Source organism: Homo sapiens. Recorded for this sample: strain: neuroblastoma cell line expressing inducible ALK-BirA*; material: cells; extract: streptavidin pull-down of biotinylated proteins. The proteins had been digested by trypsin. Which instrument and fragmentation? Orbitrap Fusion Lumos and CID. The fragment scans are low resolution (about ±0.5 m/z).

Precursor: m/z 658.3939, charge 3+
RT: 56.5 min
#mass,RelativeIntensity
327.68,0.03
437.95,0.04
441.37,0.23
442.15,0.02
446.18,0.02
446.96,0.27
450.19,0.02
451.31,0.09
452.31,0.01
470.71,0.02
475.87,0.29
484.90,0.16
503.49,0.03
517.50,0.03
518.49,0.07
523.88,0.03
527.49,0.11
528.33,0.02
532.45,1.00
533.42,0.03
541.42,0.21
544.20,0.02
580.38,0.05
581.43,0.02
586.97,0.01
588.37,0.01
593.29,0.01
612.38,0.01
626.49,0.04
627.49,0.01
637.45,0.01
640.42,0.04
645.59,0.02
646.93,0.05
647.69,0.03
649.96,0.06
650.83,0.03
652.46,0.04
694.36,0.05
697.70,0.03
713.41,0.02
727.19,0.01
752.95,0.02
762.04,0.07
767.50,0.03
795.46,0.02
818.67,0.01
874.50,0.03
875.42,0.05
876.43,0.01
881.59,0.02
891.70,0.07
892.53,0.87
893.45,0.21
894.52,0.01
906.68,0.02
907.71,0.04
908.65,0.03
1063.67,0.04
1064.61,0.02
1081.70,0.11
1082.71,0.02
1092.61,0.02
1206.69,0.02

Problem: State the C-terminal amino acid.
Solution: Lysine, i.e. K.

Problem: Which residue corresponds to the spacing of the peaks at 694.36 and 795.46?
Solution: Gap of 101.10 observed, consistent with residue mass 101.05 for threonine (T).

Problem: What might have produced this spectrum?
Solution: [+304.2071]-IVHINSIPTNEK[+304.2071]
How sure: 99%

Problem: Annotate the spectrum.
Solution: 327.68 -> b3^2 | 441.37 -> b5^2 | 446.96 -> y5^2 | 451.31 -> y1 | 452.31 -> y1 M+1 | 475.87 -> b6-H2O^2 | 484.90 -> b6^2 | 503.49 -> y6^2 | 517.50 -> b2 | 532.45 -> b7-H2O^2 | 541.42 -> b7^2 | 580.38 -> y2 | 581.43 -> y2 M+1 | 626.49 -> a3 | 640.42 -> b9^2 | 694.36 -> y3 | 762.04 -> b11^2 | 767.50 -> b4 | 795.46 -> y4 | 874.50 -> y5-H2O | 892.53 -> y5 | 893.45 -> y5 M+1 | 1063.67 -> b7-H2O | 1081.70 -> b7 | 1082.71 -> b7 M+1 | 1092.61 -> y7 | 1206.69 -> y8